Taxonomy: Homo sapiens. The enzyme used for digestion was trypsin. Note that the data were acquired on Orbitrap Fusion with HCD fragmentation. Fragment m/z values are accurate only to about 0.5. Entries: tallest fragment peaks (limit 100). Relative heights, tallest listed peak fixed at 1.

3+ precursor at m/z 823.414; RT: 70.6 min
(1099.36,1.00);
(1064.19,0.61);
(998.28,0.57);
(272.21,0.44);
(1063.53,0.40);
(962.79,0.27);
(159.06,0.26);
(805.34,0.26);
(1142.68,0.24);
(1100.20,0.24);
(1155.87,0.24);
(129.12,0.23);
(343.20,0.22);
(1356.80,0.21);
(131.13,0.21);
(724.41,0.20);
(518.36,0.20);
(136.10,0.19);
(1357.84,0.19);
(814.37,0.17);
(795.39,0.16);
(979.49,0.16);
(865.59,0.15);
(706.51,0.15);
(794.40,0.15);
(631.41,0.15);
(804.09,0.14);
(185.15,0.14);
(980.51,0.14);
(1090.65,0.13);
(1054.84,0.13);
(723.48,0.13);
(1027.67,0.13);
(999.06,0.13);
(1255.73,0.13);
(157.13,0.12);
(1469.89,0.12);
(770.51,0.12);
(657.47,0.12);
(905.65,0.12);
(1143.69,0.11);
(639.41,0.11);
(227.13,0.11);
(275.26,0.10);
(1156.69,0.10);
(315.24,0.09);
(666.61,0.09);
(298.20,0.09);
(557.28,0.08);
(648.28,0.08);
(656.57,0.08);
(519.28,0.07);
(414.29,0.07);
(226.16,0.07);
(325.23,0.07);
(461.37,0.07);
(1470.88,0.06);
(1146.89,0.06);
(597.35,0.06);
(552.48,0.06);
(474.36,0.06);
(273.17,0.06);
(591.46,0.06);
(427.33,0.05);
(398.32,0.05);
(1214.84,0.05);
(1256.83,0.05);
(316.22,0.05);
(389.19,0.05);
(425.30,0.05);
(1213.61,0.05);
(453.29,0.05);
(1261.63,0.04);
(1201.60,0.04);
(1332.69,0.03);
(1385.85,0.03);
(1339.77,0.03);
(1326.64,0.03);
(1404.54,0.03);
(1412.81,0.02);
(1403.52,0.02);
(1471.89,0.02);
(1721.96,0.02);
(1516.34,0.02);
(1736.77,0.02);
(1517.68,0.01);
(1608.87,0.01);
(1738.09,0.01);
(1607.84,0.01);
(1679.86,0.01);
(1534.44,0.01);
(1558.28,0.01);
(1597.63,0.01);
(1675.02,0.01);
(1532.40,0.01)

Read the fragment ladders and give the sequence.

Precursor record: m/z 823.414 | charge 3+ | neutral mass 2467.220 Da.

y ladder from the C-terminus, baseline water + proton = 19.018:
y2 275.26: +256.24 = a mass that would fit K/Q + K/Q
y3 461.37: +186.11 = W
y4 518.36: +56.99 = G
y5 631.41: +113.05 = L/I
y6 794.40: +162.99 = Y
y7 865.59: +71.19 = A
y8 979.49: +113.90 = N
y9 1142.68: +163.19 = Y
y10 1255.73: +113.05 = L/I
y11 1356.80: +101.07 = T
y12 1469.89: +113.09 = L/I
y14 1721.96: +252.07 = a gap (could be D + H, in either order)
Step from the final y ion to the whole peptide (MH+): 746.27 = unidentified residues

b ladder from the N-terminus, baseline proton = 1.007:
b(n) 272.21: +271.20 = a gap (could be D + R, in either order)
b(n) 343.20: +70.99 = A
b(n) 474.36: +131.16 = M
b(n) 1213.61: +739.25 = unidentified residues
b(n) 1326.64: +113.03 = L/I

Given the precursor mass, the b ion at 474.36 and the y ion at 1721.96 break bonds that are 272.91 apart: a gap (could be S + W, in either order)

The steps fix <gap 271.20>AM<gap 272.91><gap 252.07>LTLYNAYLGW<gap 256.24>, where a mass stands for residues that they leave open. Mass does not tell L from I, so L stands for either.

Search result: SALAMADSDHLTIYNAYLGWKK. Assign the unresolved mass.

Gap 271.20 -> SAL (271.153)
Gap 272.91 -> ADS (273.096)
Gap 252.07 -> DH (252.086)
Gap 256.24 -> KK (256.190)
Whole peptide: calculated 2467.221 Da, measured 2467.220.

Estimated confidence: 99%
Peak annotations: 129.12 [y1-H2O], 131.13 [a2], 136.10 [imm(Y)], 272.21 [b3], 275.26 [y2], 315.24 [a4], 325.23 [b4-H2O], 343.20 [b4], 453.29 [y11+++], 461.37 [y3], 474.36 [b5], 518.36 [y4], 519.28 [y4 M+1], 631.41 [y5], 794.40 [y6], 804.09 [y13++], 865.59 [y7], 962.79 [y16++], 979.49 [y8], 998.28 [y17++], 1063.53 [y18++], 1099.36 [y19++], 1142.68 [y9], 1143.69 [y9 M+1], 1155.87 [y20++], 1213.61 [b12], 1255.73 [y10], 1256.83 [y10 M+1], 1326.64 [b13], 1339.77 [y11-NH3], 1356.80 [y11], 1357.84 [y11 M+1], 1469.89 [y12], 1470.88 [y12 M+1], 1721.96 [y14]